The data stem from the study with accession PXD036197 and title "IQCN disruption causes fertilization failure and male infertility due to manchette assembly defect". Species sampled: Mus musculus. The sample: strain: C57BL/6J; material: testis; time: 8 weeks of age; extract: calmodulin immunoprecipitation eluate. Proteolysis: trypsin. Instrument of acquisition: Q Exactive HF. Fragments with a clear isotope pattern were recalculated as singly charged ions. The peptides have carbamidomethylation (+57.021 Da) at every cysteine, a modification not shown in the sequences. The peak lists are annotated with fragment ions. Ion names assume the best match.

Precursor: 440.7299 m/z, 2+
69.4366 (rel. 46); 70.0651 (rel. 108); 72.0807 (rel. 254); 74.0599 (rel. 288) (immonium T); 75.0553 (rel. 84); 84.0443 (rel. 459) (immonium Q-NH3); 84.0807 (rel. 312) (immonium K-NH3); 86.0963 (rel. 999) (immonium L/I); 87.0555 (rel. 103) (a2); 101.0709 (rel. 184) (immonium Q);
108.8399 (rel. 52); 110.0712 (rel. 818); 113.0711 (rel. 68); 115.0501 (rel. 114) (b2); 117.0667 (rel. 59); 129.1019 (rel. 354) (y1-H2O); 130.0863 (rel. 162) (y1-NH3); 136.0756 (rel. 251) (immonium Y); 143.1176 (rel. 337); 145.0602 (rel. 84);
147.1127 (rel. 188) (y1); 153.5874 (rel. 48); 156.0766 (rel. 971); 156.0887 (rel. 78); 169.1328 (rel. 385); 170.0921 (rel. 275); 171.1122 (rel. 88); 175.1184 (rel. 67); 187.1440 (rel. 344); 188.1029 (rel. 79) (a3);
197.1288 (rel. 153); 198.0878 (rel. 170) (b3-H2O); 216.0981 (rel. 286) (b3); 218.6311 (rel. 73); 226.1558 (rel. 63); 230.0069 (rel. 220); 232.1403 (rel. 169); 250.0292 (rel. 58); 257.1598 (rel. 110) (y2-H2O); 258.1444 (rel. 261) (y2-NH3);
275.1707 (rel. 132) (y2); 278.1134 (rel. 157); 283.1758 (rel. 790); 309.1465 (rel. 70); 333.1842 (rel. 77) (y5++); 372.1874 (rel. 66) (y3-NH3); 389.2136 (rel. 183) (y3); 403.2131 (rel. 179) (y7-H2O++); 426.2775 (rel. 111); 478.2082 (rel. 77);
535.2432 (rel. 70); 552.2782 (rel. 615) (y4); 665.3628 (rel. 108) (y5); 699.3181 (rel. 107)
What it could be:
#1 GGTIYNQK: 0.99
Molecular formula: C38H61N11O13
Mass error: +0.2 ppm
Matched intensity: 47%
Bonds covered: 6 of 7
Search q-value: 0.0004
Taxon: Mus musculus
Neutral mass: 879.445 Da
Cleavage: one end was not made by the enzyme